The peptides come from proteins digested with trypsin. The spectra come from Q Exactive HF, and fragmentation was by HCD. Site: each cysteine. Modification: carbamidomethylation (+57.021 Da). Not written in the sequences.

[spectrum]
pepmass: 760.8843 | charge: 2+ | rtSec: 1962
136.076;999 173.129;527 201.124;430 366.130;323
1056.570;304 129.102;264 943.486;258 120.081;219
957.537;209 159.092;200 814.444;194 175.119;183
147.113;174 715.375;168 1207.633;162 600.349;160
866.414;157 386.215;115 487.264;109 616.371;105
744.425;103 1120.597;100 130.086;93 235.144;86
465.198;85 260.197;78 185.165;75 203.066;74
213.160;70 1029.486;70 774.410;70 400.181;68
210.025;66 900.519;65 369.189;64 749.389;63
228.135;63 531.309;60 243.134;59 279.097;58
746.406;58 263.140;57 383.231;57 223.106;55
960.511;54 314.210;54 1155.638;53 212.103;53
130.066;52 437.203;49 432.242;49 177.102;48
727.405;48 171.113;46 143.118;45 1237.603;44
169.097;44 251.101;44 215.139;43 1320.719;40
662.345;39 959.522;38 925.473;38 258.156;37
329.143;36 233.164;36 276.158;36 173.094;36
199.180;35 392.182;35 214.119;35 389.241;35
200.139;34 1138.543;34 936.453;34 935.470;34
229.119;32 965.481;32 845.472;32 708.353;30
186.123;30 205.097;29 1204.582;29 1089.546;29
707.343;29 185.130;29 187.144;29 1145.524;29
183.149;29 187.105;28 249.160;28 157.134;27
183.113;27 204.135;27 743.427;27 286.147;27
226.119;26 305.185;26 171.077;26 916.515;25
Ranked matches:
1) SDYVLEVDITPNR (99%)
PTMs: none
Molecular formula: C66H105N17O24
Cleavages seen: 10 of 12
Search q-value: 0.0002
Neutral mass: 1519.754 Da
Peak annotations:
- 136.076: Y immonium
- 366.130: b3
- 1056.570: y9
- 943.486: y8
- 814.444: y7
- 175.119: y1
- 715.375: y6
- 600.349: y5
- 386.215: y3
- 487.264: y4
- 465.198: b4
- 203.066: b2
- 369.189: y3-NH3
- 1155.638: y10
- 437.203: a4
- 925.473: y8-H2O